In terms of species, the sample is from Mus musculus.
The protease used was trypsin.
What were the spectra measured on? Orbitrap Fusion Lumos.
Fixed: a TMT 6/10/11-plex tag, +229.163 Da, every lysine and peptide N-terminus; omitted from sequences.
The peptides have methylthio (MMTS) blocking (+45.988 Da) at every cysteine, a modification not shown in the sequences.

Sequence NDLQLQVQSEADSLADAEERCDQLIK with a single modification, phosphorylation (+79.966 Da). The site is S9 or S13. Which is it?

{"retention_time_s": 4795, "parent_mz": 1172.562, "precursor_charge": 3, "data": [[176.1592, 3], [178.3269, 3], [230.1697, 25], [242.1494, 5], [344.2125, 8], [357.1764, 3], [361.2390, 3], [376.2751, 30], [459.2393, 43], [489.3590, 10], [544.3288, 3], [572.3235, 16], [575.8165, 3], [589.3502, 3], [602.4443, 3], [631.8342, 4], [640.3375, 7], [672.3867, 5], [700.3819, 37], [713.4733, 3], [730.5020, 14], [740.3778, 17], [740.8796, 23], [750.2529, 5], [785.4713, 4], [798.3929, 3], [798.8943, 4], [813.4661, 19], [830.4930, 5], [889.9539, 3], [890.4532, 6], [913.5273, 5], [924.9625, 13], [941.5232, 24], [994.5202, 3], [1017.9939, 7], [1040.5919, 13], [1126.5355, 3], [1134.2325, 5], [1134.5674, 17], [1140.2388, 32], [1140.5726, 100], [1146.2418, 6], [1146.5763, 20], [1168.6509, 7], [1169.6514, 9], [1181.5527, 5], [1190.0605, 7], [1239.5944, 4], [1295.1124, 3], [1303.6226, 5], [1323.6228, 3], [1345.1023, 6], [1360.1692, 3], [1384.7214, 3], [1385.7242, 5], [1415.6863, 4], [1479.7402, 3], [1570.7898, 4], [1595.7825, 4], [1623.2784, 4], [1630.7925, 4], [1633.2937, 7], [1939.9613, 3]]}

The site is S13, and the peptide is written NDLQLQVQSEADS[Phospho]LADAEERCDQLIK. With the modification on S13 there is a fit to b10 at 1384.7214 and b12 at 1570.7898; with it on S9 there is not.

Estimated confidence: 98%
Interpreted peaks:
mz,ion
376.2751,y1
489.3590,y2
602.4443,y3
730.5020,y4
994.5202,y6
575.8165,y7++
640.3375,y8++
1479.7402,y10
740.3778,y10++
889.9539,y13++
344.2125,b1
459.2393,b2
572.3235,b3
700.3819,b4
813.4661,b5
941.5232,b6
1040.5919,b7
1168.6509,b8
1384.7214,b10
1570.7898,b12
713.4733,y4-NH3
544.3288,a3
672.3867,a4
785.4713,a5
913.5273,a6
242.1494,int(LQ)
357.1764,int(DLQ)
230.1697,tag ion
740.8796,y10++ isotope
890.4532,y13++ isotope
1169.6514,b8 isotope